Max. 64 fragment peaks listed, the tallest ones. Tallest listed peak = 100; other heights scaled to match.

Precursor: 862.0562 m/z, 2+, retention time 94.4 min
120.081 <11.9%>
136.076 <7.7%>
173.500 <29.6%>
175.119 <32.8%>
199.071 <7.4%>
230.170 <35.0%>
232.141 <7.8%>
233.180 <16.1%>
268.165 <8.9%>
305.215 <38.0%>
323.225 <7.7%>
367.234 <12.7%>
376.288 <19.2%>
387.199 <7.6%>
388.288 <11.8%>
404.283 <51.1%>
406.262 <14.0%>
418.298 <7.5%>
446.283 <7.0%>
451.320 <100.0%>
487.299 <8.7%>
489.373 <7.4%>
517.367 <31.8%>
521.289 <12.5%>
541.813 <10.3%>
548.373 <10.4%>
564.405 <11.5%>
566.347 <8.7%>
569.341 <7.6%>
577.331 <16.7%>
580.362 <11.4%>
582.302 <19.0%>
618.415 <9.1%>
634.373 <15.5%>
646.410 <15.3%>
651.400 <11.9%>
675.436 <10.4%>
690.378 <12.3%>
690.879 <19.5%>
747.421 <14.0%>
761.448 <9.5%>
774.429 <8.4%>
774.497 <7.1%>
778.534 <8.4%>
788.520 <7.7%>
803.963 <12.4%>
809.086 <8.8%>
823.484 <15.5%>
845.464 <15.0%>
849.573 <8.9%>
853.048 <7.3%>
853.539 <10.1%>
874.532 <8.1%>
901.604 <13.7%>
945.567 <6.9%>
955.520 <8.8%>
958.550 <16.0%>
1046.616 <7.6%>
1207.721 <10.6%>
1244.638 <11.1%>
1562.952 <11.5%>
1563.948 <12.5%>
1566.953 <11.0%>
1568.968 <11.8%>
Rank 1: (tmtpro)-TLQNIATLLK(tmtpro), probability 90%
Mods: a TMTpro tag on the N-terminus and a TMTpro tag on K10
Chemical formula: C66[13C]14H141N15[15N]4O21
Calculated mass: 1722.0901 Da
Matched intensity: 24%
Cleavages seen: 7 of 9
Protein match: Conserved oligomeric Golgi complex subunit 7 (Cog7, Q3T1G7)
Measured neutral mass: 1722.098 Da
Residues whose order the peaks leave open: L2-N4
Assigned peaks: 451.320 [y1+ +K(tmtpro)], 564.405 [y2+ +L], 778.534 [y4+ +TL], 849.573 [y5+ +A], 406.262 [b1+ +(tmtpro)-T], 761.448 [b4+ +LQN], 874.532 [b5+ +I], 945.567 [b6+ +A], 1046.616 [b7+ +T], 853.048 [parent-H2O++], 853.539 [parent-NH3++], 305.215 [tag ion]

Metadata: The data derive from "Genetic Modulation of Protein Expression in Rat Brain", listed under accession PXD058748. The sample is from Rattus norvegicus. The peptides come from proteins digested with trypsin. Setup: Orbitrap Fusion, HCD.